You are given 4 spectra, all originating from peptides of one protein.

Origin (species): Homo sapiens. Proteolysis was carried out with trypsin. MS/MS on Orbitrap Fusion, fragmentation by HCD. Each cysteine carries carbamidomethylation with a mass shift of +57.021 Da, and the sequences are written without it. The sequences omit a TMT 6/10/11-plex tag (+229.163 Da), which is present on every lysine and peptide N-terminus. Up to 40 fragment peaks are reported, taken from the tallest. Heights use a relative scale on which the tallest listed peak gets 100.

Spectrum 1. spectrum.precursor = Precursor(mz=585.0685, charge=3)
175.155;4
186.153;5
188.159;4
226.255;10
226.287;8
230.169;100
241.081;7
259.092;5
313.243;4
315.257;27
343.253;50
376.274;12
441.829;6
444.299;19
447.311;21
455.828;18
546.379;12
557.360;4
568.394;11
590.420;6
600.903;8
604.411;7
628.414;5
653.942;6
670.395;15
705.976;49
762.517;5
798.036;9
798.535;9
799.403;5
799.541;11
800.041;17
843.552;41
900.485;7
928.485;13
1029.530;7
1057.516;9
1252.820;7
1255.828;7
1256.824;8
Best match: LPLKPSLVAK
Confidence in the match: very high
Peak labels:
376.274  y1
447.311  y2
546.379  y3
843.552  y6
600.903  y7++
705.976  y9++
343.253  b1
455.828  b4++
604.411  b7++
653.942  b8++
315.257  a1
230.169  tag ion

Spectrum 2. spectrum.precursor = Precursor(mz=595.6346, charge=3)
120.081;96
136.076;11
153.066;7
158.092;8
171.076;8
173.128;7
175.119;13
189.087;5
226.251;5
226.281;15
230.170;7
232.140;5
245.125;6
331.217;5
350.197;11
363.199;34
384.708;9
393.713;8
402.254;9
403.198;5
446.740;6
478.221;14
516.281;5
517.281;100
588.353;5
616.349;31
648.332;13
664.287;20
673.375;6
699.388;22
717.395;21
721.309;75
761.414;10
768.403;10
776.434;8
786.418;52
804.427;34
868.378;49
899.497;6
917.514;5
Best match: TADVTSLFGGEDTSR
Confidence in the match: very high
Peak labels:
175.119  y1
363.199  y3
478.221  y4
664.287  y6
721.309  y7
868.378  y8
331.217  b1
402.254  b2
517.281  b3
616.349  b4
717.395  b5
804.427  b6
917.514  b7
158.092  y1-NH3
245.125  y2-NH3
699.388  b5-H2O
786.418  b6-H2O
899.497  b7-H2O
588.353  a4
776.434  a6
171.076  TS-H2O internal
189.087  TS internal
120.081  immonium F
230.170  tag ion

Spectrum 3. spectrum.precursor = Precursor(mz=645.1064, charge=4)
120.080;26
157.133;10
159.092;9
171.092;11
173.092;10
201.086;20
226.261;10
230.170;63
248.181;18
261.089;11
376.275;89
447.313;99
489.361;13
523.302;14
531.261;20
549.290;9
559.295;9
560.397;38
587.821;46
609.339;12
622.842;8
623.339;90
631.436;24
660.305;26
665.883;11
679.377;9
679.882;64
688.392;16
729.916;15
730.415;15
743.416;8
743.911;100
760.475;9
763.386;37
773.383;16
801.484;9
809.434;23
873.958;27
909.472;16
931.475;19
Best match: DVDKEEALQMEAEALAK
Confidence in the match: very high
Peak labels:
376.275  y1
447.313  y2
560.397  y3
631.436  y4
760.475  y5
559.295  b3
523.302  b5++
587.821  b6++
623.339  b7++
679.882  b8++
743.911  b9++
809.434  b10++
873.958  b11++
909.472  b12++
173.092  EA-CO internal
201.086  EA internal
261.089  ME internal
230.170  tag ion

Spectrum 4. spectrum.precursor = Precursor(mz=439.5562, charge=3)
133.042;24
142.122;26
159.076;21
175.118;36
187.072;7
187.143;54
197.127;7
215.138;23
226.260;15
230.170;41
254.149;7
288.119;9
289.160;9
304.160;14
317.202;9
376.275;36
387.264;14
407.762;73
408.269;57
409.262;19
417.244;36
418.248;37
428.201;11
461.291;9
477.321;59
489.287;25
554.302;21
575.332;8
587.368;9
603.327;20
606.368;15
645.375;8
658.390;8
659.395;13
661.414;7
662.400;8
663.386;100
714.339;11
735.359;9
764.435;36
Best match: STANCHLER
Confidence in the match: very high
Peak labels:
175.118  y1
304.160  y2
417.244  y3
554.302  y4
714.339  y5
317.202  b1
418.248  b2
489.287  b3
603.327  b4
461.291  a3
575.332  a4
133.042  immonium C(cam)
230.170  tag ion

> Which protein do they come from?
Phosphatidylinositol 4-phosphate 3-kinase C2 domain-containing subunit alpha (PIK3C2A, O00443).